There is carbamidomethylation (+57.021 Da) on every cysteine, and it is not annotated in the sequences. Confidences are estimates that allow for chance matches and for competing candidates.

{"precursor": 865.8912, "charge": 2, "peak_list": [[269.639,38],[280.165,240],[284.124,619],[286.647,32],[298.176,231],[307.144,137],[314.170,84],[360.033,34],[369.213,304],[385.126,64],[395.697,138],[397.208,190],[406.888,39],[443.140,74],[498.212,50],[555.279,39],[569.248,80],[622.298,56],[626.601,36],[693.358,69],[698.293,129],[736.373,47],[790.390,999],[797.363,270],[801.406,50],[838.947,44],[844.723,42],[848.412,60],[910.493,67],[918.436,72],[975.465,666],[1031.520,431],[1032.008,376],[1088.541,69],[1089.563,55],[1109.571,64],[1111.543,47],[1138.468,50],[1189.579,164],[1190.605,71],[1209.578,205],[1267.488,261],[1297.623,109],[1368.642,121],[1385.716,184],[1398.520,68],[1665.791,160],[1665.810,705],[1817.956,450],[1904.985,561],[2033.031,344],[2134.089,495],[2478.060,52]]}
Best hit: unknown
Measured neutral mass: 1729.768 Da

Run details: Organism(s): Homo sapiens. Label-free proteomics of cerebrospinal fluid from children with bacterial meningitis, viral meningitis and non-infected hospital controls. The aim is to find proteins that distinguish bacterial meningitis from the other groups as diagnostic biomarkers. The sample: material: cerebrospinal fluid. The digestion used trypsin. Recorded on Q Exactive. Charge deconvolution was applied to those fragments whose charge was readable.